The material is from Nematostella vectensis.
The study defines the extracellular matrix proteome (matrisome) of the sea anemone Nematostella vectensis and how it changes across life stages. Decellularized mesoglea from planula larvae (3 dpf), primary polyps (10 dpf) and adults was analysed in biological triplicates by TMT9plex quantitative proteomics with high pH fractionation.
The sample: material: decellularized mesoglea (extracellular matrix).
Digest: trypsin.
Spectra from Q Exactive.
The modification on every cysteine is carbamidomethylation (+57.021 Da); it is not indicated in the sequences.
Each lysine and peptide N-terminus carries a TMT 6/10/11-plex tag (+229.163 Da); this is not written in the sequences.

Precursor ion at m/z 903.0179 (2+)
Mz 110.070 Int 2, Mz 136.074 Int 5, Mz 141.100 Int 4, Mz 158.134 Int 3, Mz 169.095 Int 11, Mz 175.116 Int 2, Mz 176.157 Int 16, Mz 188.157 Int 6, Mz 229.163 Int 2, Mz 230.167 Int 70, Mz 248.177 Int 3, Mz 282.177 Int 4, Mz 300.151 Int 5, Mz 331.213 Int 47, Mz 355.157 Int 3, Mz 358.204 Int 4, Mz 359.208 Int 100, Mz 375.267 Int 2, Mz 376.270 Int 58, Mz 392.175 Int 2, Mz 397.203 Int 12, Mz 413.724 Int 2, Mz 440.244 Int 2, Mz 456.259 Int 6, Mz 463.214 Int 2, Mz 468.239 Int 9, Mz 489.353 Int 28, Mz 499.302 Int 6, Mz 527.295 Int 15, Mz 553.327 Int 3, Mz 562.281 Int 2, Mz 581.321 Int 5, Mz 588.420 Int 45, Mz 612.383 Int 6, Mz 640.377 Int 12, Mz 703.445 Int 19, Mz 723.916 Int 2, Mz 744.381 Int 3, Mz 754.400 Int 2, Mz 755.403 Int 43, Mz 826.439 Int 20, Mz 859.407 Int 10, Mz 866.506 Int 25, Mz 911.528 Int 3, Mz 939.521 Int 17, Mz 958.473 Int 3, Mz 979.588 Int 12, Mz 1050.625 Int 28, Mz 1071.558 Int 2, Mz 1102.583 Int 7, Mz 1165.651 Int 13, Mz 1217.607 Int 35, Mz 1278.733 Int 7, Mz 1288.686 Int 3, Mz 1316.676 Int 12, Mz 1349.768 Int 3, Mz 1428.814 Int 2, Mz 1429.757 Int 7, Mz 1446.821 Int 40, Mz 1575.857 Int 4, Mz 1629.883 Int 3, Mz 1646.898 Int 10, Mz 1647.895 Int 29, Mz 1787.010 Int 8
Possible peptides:
#1 EPALDALYDVIK: fairly confident
Modified residues: only the fixed ones
Chemical formula: C78[13C]8H139N15[15N]2O24
Share of listed intensity explained: 86%
Bonds covered: 11 of 11
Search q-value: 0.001
Protein: Eukaryotic translation initiation factor 3 subunit A (v1g190699, A7SK48)
Species: Nematostella vectensis
Observed mass: 1804.021 Da
Fragment matches: imm. Y = 136.074; internal-PA-CO = 141.100; internal-PA = 169.095; tag ion = 230.167; internal-PAL = 282.177; internal-ALD = 300.151; a1 = 331.213; b1 = 359.208; y1 = 376.270; internal-LYD = 392.175; internal-PALD = 397.203; b2 = 456.259; internal-DALY = 463.214; internal-PALDA = 468.239; y2 = 489.353; a3 = 499.302; b3 = 527.295; internal-PALDAL = 581.321; y3 = 588.420; a4 = 612.383; b4 = 640.377; y4 = 703.445; y11++ = 723.916; b5 = 755.403; b6 = 826.439; y5 = 866.506; a7 = 911.528; b7 = 939.521; y6 = 979.588; y7 = 1050.625; b8 = 1102.583; y8 = 1165.651; b9 = 1217.607; y9 = 1278.733; a10 = 1288.686; b10 = 1316.676; y10 = 1349.768; y11-H2O = 1428.814; b11 = 1429.757; y11 = 1446.821